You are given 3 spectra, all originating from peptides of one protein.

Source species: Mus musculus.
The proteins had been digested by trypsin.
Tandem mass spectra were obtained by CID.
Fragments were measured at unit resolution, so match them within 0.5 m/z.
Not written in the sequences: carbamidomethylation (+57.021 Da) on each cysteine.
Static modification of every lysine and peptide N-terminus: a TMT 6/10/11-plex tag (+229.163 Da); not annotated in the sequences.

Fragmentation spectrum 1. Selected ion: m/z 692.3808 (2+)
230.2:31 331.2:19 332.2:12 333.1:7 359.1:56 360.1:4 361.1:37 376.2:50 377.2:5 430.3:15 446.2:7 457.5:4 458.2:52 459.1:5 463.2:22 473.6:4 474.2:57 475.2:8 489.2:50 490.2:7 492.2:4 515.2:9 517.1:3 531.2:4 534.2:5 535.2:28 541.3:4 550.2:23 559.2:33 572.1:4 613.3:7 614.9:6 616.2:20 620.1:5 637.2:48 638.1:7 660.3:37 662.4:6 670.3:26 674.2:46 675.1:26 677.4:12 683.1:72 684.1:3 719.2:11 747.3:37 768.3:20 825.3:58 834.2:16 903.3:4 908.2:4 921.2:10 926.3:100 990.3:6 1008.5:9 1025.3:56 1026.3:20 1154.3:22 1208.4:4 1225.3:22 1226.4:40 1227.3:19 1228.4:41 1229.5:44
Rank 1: EVTGMSSSK (prob. 99%)
Assigned peaks: 331.2 -> a1 | 359.1 -> b1 | 360.1 -> b1 isotope | 376.2 -> y1 | 377.2 -> y1 isotope | 430.3 -> a2 | 446.2 -> y2-NH3 | 458.2 -> b2 | 459.1 -> b2 isotope | 463.2 -> y2 | 531.2 -> a3 | 541.3 -> b3-H2O | 550.2 -> y3 | 559.2 -> b3 | 616.2 -> b4 | 637.2 -> y4 | 638.1 -> y4 isotope | 683.1 -> precursor-H2O++ | 719.2 -> a5 | 747.3 -> b5 | 768.3 -> y5 | 825.3 -> y6 | 834.2 -> b6 | 903.3 -> b7-H2O | 908.2 -> y7-H2O | 921.2 -> b7 | 926.3 -> y7 | 990.3 -> b8-H2O | 1008.5 -> b8 or y8-NH3 | 1025.3 -> y8 | 1026.3 -> y8 isotope

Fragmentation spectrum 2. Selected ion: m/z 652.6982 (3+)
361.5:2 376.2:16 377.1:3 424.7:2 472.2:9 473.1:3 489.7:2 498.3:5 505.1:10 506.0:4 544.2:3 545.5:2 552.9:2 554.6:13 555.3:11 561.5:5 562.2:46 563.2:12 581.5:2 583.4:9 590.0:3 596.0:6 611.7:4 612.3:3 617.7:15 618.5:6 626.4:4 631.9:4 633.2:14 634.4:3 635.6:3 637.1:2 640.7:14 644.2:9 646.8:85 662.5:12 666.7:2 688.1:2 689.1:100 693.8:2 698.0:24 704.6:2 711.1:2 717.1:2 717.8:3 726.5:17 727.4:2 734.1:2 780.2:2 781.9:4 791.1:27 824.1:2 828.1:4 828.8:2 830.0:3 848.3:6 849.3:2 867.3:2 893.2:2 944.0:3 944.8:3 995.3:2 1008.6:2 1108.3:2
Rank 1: ELPGPGSQLGGTAGEK (prob. 99%)
Assigned peaks: 376.2 -> y1 | 377.1 -> y1 isotope | 472.2 -> b2 | 473.1 -> b2 isotope | 505.1 -> y2 | 506.0 -> y2 isotope | 544.2 -> y3-H2O | 554.6 -> b9++ | 562.2 -> y3 | 563.2 -> y3 isotope | 583.4 -> b10++ | 611.7 -> b11++ | 617.7 -> y11++ | 633.2 -> y4 | 646.8 -> precursor-H2O+++ | 662.5 -> b12++ | 689.1 -> b13-H2O++ | 698.0 -> b13++ | 726.5 -> b14++ | 848.3 -> y7

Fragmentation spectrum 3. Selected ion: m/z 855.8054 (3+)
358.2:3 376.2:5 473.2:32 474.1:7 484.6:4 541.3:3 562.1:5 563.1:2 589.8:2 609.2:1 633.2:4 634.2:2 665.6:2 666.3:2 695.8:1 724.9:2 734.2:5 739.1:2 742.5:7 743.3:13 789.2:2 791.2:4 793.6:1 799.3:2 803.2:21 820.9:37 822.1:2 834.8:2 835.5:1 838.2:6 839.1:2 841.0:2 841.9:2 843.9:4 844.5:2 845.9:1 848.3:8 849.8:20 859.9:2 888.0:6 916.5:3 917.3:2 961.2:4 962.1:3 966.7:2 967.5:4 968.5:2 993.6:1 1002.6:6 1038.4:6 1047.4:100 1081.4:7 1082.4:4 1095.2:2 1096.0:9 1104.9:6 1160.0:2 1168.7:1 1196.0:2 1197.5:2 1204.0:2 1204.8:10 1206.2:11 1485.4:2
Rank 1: QDPIRELPGPGSQLGGTAGEK (prob. 99%)
Assigned peaks: 376.2 -> y1 | 473.2 -> b2 | 474.1 -> b2 isotope | 484.6 -> b6++ | 541.3 -> b7++ | 562.1 -> y3 | 563.1 -> y3 isotope | 633.2 -> y4 | 634.2 -> y4 isotope | 743.3 -> y14++ | 791.2 -> y6 | 803.2 -> b13++ | 848.3 -> y7 | 849.8 -> precursor-H2O+++ | 888.0 -> b15++ | 916.5 -> b16++ | 961.2 -> y8 | 962.1 -> y8 isotope | 1002.6 -> b18++ | 1047.4 -> y19++ | 1081.4 -> b7 | 1082.4 -> b7 isotope

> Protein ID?
Translation initiation factor eIF2B subunit delta (Eif2b4, Q61749).

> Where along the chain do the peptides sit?
QDPIRELPGPGSQLGGTAGEK (70-90), ELPGPGSQLGGTAGEK (75-90), EVTGMSSSK (284-292).

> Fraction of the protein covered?
30 of the 524 residues, or 6%.